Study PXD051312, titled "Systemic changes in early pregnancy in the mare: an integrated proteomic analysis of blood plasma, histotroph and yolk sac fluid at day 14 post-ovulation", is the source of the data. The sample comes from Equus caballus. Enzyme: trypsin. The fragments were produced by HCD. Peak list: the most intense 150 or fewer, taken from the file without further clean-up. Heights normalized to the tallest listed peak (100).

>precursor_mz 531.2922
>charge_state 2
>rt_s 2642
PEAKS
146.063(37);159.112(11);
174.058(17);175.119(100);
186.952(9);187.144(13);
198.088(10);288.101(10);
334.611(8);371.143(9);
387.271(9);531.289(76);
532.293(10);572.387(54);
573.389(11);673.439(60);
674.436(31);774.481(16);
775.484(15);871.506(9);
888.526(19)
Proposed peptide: [Acetyl]-MNTTGKVIR, probability 99%
Elemental formula: C44H80N14O14S
Theoretical neutral mass: 1060.5699 Da
Mass error: -0.1 ppm
Matched intensity: 83%
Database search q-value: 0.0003
Organism: Equus caballus
Measured neutral mass: 1060.570 Da
Stretches of unproven order: G5-K6, V7-I8
Peak identities: 146.063 a1, 174.058 b1, 175.119 y1, 288.101 b2, 371.143 b3-H2O, 387.271 y3, 531.289 p^2, 572.387 y5, 573.389 y5 13C, 673.439 y6, 774.481 y7, 775.484 y7 13C, 871.506 y8-NH3, 888.526 y8